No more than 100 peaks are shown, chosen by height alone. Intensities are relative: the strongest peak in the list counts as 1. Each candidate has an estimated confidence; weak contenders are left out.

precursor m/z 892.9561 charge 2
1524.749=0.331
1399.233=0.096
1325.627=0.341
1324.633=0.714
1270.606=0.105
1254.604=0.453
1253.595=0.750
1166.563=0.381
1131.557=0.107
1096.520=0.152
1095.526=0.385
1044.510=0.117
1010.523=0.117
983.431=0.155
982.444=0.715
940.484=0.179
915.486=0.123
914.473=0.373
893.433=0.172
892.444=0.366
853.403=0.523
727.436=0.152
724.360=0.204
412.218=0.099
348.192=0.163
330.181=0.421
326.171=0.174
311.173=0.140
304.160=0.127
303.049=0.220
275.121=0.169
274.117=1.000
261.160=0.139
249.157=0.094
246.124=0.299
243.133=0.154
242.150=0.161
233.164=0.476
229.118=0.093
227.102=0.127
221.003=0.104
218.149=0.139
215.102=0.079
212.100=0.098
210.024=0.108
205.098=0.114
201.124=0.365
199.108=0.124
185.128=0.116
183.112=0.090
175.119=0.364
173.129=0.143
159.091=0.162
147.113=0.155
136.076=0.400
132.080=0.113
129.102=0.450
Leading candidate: IFSIASALEEGYSIER
Conf.: 99%
Could also be: -
PTMs: none; Matched intensity: 56%; Cleavages seen: 11 of 15
Peak annotations:
y1	175.119
y2	304.160
y6	724.360
y7	853.403
y8	982.444
y9	1095.526
y10	1166.563
y11	1253.595
y12	1324.633
y14	1524.749
b2	261.160
b3	348.192
b3-H2O	330.181
a2	233.164
SI-CO internal	173.129
SI-H2O internal	183.112
IA internal	185.128
SI internal	201.124
LE internal	243.133
imm Y	136.076
y9+i	1096.520
y11+i	1254.604
y12+i	1325.627

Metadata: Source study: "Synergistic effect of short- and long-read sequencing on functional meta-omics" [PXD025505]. The study compares short-read, long-read and hybrid metagenomic assemblies for gene and protein prediction. For one human fecal sample from a healthy volunteer, metatranscriptomic and metaproteomic data were used to check the metagenome-based protein predictions. The single metaproteomic run is searched against the predicted protein databases. Sample conditions: organism: human gut metagenome; material: feces; clinical group: healthy; extract: protein fraction from sequential DNA/RNA/protein extraction, in-gel tryptic digest. The digesting enzyme was trypsin. The spectra were recorded on Q Exactive HF.